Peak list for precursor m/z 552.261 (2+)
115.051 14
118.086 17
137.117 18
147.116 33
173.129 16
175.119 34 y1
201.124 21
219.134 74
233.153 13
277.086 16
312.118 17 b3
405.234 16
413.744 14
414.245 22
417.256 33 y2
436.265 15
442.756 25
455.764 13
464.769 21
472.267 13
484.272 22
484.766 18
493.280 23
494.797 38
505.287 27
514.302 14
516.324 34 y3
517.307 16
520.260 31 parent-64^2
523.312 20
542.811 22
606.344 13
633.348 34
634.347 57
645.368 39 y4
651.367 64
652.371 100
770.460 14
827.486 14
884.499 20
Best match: (-17.03)-QAEM(+15.99)EVK(+114.04)R
Certainty: 90%
Not ruled out: none in contention
Modifications: cyclisation to pyroglutamate on the N-terminus, oxidation on M4 and a diglycine remnant of ubiquitin on K7
Chemical formula: C44H74N14O17S
Calculated mass: 1102.5077 Da
Explained intensity: 18%
Bonds covered: 5 of 7
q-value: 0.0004
Protein match: UBX domain-containing protein 4 (UBXN4, Q92575)
Protein positions: 302-309
Species: Homo sapiens

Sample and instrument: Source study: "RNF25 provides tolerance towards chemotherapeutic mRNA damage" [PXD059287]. The specimen is from Homo sapiens. The study asks how cells tolerate RNA damage caused by the chemotherapeutic nucleoside analogue azacytidine, and identifies RNF25 as a resistance factor and GCN1/GCN2 as mediators of the integrated stress response. Triple-SILAC-labelled HAP1 cells of different genotypes (control AAVS, RNF25, GCN1 or GCN2 knockout) were treated with cytidine or azacytidine for 4 hours. Labels were pooled, and ubiquitylome (diGly) and phosphoproteome enrichments were analysed. Sample details: strain: HAP1; material: cells; dose: 5 µM; time: 4 hours; extract: diGly (ubiquitin remnant) peptide enrichment. The peptides result from digestion with trypsin. Spectra from Q Exactive Plus, fragmentation method HCD.